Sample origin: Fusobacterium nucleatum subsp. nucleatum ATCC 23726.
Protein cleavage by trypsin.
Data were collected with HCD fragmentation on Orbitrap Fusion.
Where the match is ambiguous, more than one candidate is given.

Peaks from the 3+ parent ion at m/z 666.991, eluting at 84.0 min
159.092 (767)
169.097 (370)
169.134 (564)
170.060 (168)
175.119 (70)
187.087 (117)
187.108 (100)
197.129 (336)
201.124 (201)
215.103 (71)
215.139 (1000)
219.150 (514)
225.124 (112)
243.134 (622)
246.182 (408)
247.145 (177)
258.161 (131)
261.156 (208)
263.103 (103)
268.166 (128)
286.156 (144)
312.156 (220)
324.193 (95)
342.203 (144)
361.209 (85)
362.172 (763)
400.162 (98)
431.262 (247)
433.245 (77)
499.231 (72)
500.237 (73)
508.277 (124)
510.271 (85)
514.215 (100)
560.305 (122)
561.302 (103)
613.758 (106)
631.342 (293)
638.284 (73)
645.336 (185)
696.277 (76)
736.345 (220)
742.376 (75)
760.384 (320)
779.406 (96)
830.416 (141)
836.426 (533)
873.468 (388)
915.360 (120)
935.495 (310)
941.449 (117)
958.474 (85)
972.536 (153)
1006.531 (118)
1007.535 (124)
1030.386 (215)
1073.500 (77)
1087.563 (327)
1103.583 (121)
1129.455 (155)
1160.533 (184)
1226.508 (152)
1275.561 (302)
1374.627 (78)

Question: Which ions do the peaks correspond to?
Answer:
215.139  a2
159.092  imm W
243.134  b2
246.182  y2
1275.561  y11
736.345  y13(2+)
312.156  int(PVD)
645.336  y5
1160.533  y10
342.203  b3
830.416  y7
508.277  y4
941.449  y8-NH3
225.124  b2-H2O
514.215  int(PVDSD)
400.162  int(HFD)
324.193  b3-H2O
510.271  b4-H2O
361.209  y3
958.474  y8
1374.627  y12
1073.500  y9
638.284  y11(2+)
499.231  int(HFDV)

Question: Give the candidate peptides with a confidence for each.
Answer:
1. EIVWPVDSDQGQHFDVK (prob. 99%)
Probably co-isolated: VFDVIEAEGLNK (2+, m/z 667.35): b2 247.145, y2 261.156, b3 362.172, y4 431.262, y5 560.305, y6 631.342, y7 760.384, y8 873.468, y9 972.536, y10 1087.563